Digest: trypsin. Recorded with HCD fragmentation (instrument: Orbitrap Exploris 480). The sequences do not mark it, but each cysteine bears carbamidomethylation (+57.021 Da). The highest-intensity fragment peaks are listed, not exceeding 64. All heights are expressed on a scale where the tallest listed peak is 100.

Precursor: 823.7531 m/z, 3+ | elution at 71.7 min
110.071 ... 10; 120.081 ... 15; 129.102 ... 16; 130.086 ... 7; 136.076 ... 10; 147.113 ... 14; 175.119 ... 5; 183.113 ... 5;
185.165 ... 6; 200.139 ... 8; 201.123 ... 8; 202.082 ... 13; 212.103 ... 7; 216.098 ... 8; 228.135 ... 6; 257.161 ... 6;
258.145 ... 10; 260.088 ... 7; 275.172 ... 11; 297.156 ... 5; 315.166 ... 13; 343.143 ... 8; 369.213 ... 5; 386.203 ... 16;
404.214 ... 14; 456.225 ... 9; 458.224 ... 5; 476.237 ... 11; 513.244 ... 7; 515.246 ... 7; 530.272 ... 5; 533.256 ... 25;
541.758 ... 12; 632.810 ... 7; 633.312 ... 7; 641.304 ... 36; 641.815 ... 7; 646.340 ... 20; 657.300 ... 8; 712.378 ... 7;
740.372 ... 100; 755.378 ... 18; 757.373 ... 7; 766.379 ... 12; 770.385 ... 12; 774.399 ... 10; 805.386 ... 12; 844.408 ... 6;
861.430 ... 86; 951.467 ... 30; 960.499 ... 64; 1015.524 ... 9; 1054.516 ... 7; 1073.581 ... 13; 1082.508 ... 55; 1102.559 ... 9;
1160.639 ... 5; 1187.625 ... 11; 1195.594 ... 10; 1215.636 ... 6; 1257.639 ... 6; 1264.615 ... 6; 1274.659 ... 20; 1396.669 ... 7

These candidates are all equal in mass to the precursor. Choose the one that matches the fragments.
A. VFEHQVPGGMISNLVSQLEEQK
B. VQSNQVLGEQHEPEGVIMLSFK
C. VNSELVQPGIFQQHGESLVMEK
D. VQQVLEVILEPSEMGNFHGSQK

Final answer: A, VFEHQVPGGMISNLVSQLEEQK. b and y ion matches: 22 for A, 3 for B, 2 for C and 5 for D.

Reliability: secure
Assignments: 110.071: Imm-H, 120.081: Imm-F, 129.102: y1-H2O, 130.086: y1-NH3, 147.113: y1, 183.113: internal IS-H2O, 200.139: internal QV-CO, 201.123: internal IS, 202.082: internal SN, 212.103: internal PGG, 216.098: internal SQ, 228.135: internal QV, 257.161: y2-H2O, 258.145: y2-NH3, 275.172: y2, 297.156: internal ISN-H2O, 315.166: internal ISN, 343.143: internal PGGM, 386.203: y3-H2O, 404.214: y3, 456.225: internal PGGMI, 458.224: internal SQLE, 476.237: b9++, 513.244: b4, 515.246: y4-H2O, 533.256: y4, 541.758: b10++, 632.810: b12-H2O++, 633.312: b12-H2O++ isotope, 641.304: b5, 641.815: b12++, 646.340: y5, 712.378: a6, 740.372: b6, 755.378: b14++, 757.373: y6-NH3, 774.399: y6, 844.408: y7-NH3, 861.430: y7, 951.467: b9, 960.499: y8, 1054.516: a10, 1073.581: y9, 1082.508: b10, 1187.625: y10, 1195.594: b11, 1257.639: y11-NH3, 1264.615: b12-H2O, 1274.659: y11, 1396.669: b13